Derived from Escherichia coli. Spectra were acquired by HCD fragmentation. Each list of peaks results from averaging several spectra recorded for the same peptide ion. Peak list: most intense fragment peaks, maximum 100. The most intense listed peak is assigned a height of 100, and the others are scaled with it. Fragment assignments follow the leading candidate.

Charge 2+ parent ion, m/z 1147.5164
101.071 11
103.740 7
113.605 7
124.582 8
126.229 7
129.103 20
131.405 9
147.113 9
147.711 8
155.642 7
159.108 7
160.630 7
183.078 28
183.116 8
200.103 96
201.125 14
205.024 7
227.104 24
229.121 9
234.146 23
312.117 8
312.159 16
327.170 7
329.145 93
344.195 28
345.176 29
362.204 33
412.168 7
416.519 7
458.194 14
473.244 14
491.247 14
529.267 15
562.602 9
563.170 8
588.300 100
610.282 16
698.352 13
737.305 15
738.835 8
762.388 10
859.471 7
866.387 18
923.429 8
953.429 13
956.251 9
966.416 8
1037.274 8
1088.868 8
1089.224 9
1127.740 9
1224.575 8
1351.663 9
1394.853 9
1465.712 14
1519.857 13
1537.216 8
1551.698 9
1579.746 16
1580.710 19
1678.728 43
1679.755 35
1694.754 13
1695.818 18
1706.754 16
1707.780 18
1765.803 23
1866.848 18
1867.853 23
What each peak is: y1 +K = 147.113 | y2 +S = 234.146 | y3 +Q = 362.204 | y4 +E = 491.247 | y5 +P = 588.300 | y16 = 1694.754 | y17 +A = 1765.803 | y18 +T = 1866.848 | b2 +AQ = 200.103 | b3 +E = 329.145 | b5 +VT = 529.267 | b7 +AD[Cation:Na] = 737.305 | b17 = 1706.754 | y1-H2O = 129.103 | y3-H2O = 344.195 | y3-NH3 = 345.176 | y4-H2O = 473.244 | y6-H2O = 698.352 | b2-NH3 = 183.078 | b3-NH3 = 312.117 | a17 = 1678.728 | internal-VT-H2O = 183.116 | internal-VT = 201.125 | internal-PE = 227.104 | internal-EV = 229.121 | Q immonium = 101.071 | a17 M+1 = 1679.755 | b17 M+1 = 1707.780 | y18 M+1 = 1867.853
Ranked matches: {"AQEVTADNNQQAASGAQPEQSK with a sodium ion in place of a proton (+21.982 Da) (unlocalised)": "99%"}
Organism: Escherichia coli